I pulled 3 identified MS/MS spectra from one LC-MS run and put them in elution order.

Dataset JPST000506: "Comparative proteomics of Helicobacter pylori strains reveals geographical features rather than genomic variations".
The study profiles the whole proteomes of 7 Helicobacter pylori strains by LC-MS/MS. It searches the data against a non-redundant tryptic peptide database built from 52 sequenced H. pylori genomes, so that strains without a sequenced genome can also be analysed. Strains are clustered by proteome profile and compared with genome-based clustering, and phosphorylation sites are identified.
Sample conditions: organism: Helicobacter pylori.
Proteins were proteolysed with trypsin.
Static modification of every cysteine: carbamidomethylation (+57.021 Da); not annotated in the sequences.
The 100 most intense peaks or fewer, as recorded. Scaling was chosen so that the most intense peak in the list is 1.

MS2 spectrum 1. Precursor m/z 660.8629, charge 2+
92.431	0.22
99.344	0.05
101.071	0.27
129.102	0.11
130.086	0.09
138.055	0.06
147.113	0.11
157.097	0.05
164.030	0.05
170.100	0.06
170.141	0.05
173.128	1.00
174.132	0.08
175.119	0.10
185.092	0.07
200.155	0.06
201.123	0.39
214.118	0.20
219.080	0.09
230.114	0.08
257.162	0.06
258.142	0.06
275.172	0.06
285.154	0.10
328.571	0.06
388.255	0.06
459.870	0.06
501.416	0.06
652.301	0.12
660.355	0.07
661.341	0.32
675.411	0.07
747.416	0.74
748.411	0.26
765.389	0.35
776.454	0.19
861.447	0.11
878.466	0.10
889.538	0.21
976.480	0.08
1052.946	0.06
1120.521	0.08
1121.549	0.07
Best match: VNAM(ox)LTSSLIQK
How sure: almost certain
Alternatives: none found
Assignments: Imm-Q (101.071), y1-H2O (129.102), y1-NH3 (130.086), y1 (147.113), b2 (214.118), a3 (257.162), y2-NH3 (258.142), y2 (275.172), b3 (285.154), y3 (388.255), y6 (675.411), y7 (776.454), y8 (889.538)

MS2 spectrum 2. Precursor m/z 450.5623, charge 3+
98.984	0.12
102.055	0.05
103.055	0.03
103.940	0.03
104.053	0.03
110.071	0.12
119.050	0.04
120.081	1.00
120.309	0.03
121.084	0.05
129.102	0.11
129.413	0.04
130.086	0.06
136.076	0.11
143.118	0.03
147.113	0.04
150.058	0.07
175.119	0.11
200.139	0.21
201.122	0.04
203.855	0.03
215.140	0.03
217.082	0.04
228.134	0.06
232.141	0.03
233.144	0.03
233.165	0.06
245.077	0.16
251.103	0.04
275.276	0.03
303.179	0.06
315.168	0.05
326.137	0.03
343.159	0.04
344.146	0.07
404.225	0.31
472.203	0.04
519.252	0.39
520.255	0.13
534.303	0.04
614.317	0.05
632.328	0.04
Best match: NIDEVFIDTAGR
How sure: almost certain
Alternatives: none found
Assignments: Imm-E (102.055), Imm-F (120.081), Imm-F 13C (121.084), y1 (175.119), a2 (200.139), DT internal (217.082), b2 (228.134), y2 (232.141), DE internal (245.077), y3 (303.179), a3 (315.168), b3-NH3 (326.137), b3 (343.159), DEV internal (344.146), y4 (404.225), b4 (472.203), y5 (519.252), y5 13C (520.255)

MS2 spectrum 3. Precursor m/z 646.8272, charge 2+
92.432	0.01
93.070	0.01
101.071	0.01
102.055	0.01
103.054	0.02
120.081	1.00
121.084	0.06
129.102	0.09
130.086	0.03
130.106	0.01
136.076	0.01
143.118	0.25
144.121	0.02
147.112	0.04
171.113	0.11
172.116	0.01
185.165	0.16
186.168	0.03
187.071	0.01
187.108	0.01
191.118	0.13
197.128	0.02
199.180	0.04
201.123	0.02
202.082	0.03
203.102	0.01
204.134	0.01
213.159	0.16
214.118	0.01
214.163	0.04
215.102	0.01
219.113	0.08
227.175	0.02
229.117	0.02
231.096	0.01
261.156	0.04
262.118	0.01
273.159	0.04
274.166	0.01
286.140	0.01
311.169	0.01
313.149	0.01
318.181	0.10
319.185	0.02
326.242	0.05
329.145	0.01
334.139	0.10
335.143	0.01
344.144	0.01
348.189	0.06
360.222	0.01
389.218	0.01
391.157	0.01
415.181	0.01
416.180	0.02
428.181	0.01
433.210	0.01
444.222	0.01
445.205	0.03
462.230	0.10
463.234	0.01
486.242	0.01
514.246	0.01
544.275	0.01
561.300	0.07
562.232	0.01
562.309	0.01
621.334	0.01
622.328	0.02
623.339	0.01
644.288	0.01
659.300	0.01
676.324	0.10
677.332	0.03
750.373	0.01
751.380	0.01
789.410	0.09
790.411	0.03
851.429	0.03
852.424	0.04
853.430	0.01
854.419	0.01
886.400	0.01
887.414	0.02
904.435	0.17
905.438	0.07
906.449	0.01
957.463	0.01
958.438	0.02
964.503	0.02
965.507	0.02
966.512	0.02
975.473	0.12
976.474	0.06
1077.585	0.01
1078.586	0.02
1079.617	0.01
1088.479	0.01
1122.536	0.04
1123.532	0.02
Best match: GLFADLDVNSNK
How sure: almost certain
Alternatives: none found
Assignments: Imm-F (120.081), Imm-F 13C (121.084), y1-H2O (129.102), y1-NH3 (130.086), y1-H2O 13C (130.106), a2 (143.118), a2 13C (144.121), y1 (147.112), b2 (171.113), b2 13C (172.116), AD internal (187.071), DV-CO internal (187.108), FA-CO internal (191.118), DL-CO internal (201.123), NS internal (202.082), VN internal (214.118), DV internal (215.102), FA internal (219.113), DL internal (229.117), y2 (261.156), b3 (318.181), b3 13C (319.185), DVN internal (329.145), FAD internal (334.139), FAD internal 13C (335.143), DLD internal (344.144), y3 (348.189), b4 (389.218), ADLD internal (415.181), DVNS internal (416.180), y4-H2O (444.222), y4-NH3 (445.205), y4 (462.230), y4 13C (463.234), y5-NH3 (544.275), y5 (561.300), y5 13C (562.309), y6-NH3 (659.300), y6 (676.324), y6 13C (677.332), y7 (789.410), y7 13C (790.411), y8-NH3 (887.414), y8 (904.435), y8 13C (905.438), y8 13C2 (906.449), y9-H2O (957.463), y9-NH3 (958.438), y9 (975.473), y9 13C (976.474), y10 (1122.536), y10 13C (1123.532)
Looks chimeric with: IVIITEFNNVK, charge 2, m/z 645.38; its peaks: b2 (213.159), b3 (326.242), y3 (360.222), y5 (621.334), y6 (750.373), y7 (851.429), y8 (964.503), y9 (1077.585)